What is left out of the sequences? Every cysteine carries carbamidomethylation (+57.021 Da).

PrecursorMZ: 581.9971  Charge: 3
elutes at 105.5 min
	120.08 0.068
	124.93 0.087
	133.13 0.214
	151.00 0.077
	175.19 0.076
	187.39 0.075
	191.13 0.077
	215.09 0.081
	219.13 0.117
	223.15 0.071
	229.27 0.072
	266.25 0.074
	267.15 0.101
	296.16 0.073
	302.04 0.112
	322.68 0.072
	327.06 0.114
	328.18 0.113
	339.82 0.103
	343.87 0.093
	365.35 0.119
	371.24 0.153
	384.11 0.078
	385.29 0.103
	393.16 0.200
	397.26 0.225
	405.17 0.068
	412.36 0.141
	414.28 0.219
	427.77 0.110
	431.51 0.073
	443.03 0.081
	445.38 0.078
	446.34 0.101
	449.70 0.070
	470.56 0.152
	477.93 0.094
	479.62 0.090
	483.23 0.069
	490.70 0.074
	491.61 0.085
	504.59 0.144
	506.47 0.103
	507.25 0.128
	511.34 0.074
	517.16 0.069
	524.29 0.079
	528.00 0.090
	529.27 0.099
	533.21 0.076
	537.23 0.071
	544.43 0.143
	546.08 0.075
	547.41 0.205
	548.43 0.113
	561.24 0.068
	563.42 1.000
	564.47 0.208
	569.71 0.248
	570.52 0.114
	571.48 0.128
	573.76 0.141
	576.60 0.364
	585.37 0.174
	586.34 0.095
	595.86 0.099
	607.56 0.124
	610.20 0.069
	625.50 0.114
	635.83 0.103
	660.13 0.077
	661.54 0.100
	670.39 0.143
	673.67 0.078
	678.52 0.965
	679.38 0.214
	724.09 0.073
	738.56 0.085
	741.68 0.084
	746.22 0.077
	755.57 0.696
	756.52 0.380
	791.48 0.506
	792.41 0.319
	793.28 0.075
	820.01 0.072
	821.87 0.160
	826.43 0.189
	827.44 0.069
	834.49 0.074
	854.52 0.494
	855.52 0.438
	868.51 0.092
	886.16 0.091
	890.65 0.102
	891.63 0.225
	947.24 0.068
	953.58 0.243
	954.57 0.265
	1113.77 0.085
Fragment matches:
- y1 +R, 175.19
- y3 +FA, 393.16
- y4 +L, 506.47
- y5 +G, 563.42
- y6 +D, 678.52
- y6++, 339.82
- y7 +L, 791.48
- y8 +V, 890.65
- b5, 585.37
- b7 +LG, 755.57
- b8 +V, 854.52
- b8++, 427.77
- b9 +V, 953.58
- y2-NH3, 229.27
- imm(F), 120.08
- y5 isotope, 564.47
- y6 isotope, 679.38
- b7 isotope, 756.52
- y7 isotope, 792.41
Proposed sequence: DRAELLGVVLDGLFAR (99%)
Modifications: none
Formula: C78H130N22O23
Calculated monoisotopic mass: 1742.9679 Da
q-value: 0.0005
Measured neutral mass: 1742.969 Da

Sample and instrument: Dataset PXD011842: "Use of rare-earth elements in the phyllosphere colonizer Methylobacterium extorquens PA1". Material from Methylorubrum extorquens PA1 was analysed. The sample: strain: PA1; material: bacterial cells; setting: in planta (Arabidopsis thaliana phyllosphere). The proteins had been digested by trypsin. For these measurements the instrument was Orbitrap Fusion and fragmentation was done by HCD. Fragment tolerance: 0.5 m/z.